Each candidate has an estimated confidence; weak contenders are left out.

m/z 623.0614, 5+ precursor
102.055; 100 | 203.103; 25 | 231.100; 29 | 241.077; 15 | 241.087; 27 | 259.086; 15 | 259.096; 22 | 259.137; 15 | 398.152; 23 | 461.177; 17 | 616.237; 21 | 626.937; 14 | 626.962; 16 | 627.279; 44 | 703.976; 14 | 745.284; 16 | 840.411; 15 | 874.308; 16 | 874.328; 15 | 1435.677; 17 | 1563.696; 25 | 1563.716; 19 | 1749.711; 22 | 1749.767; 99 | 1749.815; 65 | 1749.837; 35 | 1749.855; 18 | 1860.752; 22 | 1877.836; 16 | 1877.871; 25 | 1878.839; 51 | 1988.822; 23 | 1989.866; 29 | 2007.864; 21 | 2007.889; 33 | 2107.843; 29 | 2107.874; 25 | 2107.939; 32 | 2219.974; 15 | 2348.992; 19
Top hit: [Dimethyl]-EEEAEEEETEEGEQEQSHNPFHFHR [0.40]
Measured neutral mass: 3110.271 Da
Fragment assignments:
102.055 → immonium E
398.152 → b3-H2O
616.237 → b5
626.937 → y15+++
745.284 → b6
840.411 → y6
874.328 → b7
1435.677 → y11
1563.716 → y12
1749.767 → y14
1878.839 → y15
1989.866 → y16-H2O
2007.864 → y16
2219.974 → y18-H2O
2348.992 → y19-H2O

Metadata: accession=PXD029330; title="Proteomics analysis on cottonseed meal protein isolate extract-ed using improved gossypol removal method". Sample: Gossypium hirsutum. Alkaline protein extraction and acid precipitation, then 0.34 M phosphoric acid in 95% ethanol gossypol removal. Filter-based trypsin digestion. Nano-LC C18, 75 min gradient, TripleTOF 6600 data-dependent acquisition, top 30 precursors. The sample: material: cottonseed meal protein isolate; treatment: gossypol removal (phosphoric acid in ethanol). For digestion, trypsin was used. Instrument: TripleTOF 6600.